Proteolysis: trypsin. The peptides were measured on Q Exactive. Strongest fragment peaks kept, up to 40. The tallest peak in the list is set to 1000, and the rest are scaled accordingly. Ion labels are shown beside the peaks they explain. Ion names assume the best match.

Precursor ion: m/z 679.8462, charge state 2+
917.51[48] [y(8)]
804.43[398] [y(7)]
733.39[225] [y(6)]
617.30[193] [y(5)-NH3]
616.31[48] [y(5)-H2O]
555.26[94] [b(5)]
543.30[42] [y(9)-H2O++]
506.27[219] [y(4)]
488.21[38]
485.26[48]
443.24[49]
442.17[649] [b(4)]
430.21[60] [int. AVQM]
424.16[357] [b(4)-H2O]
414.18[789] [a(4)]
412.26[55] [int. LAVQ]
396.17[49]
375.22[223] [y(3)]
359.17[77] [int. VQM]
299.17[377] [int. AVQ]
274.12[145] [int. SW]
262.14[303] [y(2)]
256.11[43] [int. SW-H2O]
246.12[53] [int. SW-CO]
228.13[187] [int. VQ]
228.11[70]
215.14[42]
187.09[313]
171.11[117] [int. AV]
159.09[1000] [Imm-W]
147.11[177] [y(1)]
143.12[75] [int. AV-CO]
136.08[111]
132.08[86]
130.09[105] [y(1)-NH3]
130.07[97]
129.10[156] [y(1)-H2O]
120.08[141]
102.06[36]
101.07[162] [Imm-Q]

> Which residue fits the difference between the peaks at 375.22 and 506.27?
That is a gap of 131.05, so it matches methionine (M) (residue mass 131.04).

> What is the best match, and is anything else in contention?
(-17.03)-QGSWLAVQMLDK
Conf.: high